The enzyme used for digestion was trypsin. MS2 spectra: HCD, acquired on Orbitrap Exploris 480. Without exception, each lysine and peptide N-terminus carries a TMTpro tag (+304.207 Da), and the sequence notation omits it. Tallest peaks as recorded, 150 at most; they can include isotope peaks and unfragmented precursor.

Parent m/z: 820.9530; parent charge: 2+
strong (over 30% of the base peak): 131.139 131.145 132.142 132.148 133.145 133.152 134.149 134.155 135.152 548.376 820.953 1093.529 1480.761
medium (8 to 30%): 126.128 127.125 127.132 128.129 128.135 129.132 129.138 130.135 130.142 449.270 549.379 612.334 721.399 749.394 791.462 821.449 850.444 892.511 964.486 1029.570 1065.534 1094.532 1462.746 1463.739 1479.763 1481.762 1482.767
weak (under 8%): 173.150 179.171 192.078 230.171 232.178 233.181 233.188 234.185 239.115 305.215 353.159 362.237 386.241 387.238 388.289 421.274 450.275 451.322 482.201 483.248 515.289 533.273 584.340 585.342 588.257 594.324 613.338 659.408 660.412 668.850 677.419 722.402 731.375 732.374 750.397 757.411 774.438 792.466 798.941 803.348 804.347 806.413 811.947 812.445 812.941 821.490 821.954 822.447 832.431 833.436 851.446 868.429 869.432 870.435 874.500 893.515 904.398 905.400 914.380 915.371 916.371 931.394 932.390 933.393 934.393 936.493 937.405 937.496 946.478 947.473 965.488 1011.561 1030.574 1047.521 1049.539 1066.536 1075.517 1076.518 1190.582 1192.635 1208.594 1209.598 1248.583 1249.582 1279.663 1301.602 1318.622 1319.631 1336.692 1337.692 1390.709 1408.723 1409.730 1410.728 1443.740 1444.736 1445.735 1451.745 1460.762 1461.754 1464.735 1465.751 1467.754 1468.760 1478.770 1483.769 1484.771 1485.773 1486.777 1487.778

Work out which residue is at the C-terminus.
The residue is lysine (K).

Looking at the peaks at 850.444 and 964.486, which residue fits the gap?
Subtraction gives 114.042, which matches the residue mass of asparagine (N) (114.043).

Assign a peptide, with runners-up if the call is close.
- GSYHTNEPK	99%

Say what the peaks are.
y1 +K at 451.322 | y2 +P at 548.376 | y3 +E at 677.419 | y4 +N at 791.462 | y5 +T at 892.511 | y6 +H at 1029.570 | y6^2 at 515.289 | y7 +Y at 1192.635 | y8 +S at 1279.663 | b1 +G at 362.237 | b2 +S at 449.270 | b3 +Y at 612.334 | b4 +H at 749.394 | b5 +T at 850.444 | b6 +N at 964.486 | b7 +E at 1093.529 | b8 +P at 1190.582 | y3-H2O at 659.408 | y4-NH3 at 774.438 | y5-H2O at 874.500 | y6-H2O at 1011.561 | b3-H2O at 594.324 | b5-H2O at 832.431 | b6-H2O at 946.478 | b7-H2O at 1075.517 | a2 at 421.274 | a3 at 584.340 | a4 at 721.399 | a5 at 822.447 | a6 at 936.493 | a7 at 1065.534 | precursor-H2O^2 at 811.947 | precursor^2 at 820.953 | internal HT at 239.115 | internal HTN at 353.159 | internal HTNE at 482.201 | whole tag at 305.215 | reporter ion at 126.128 | reporter ion at 127.125 | reporter ion at 127.132 | reporter ion at 128.129 | reporter ion at 128.135 | reporter ion at 129.132 | reporter ion at 129.138 | reporter ion at 130.135 | reporter ion at 130.142 | reporter ion at 131.139 | reporter ion at 131.145 | reporter ion at 132.142 | reporter ion at 132.148 | reporter ion at 133.145 | reporter ion at 133.152 | reporter ion at 134.149 | reporter ion at 134.155 | reporter ion at 135.152 | b2 iso1 at 450.275 | y2 iso1 at 549.379 | a3 iso1 at 585.342 | b3 iso1 at 613.338 | y3-H2O iso1 at 660.412 | a4 iso1 at 722.402 | b4 iso1 at 750.397 | y4 iso1 at 792.466 | precursor-H2O^2 iso1 at 812.445 | precursor-H2O^2 iso2 at 812.941 | precursor^2 iso1 at 821.449 | precursor^2 iso2 at 821.954 | b5-H2O iso1 at 833.436 | b5 iso1 at 851.446 | y5 iso1 at 893.515 | a6 iso1 at 937.496 | b6-H2O iso1 at 947.473 | b6 iso1 at 965.488 | y6 iso1 at 1030.574 | a7 iso1 at 1066.536 | b7-H2O iso1 at 1076.518 | b7 iso1 at 1094.532

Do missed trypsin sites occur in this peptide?
None present.

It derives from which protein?
Contactin-associated protein 1 (Cntnap1, O54991), residues 1314 to 1322.

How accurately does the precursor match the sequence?
Calculation gives m/z 820.9480, hence an error of +6.0 ppm.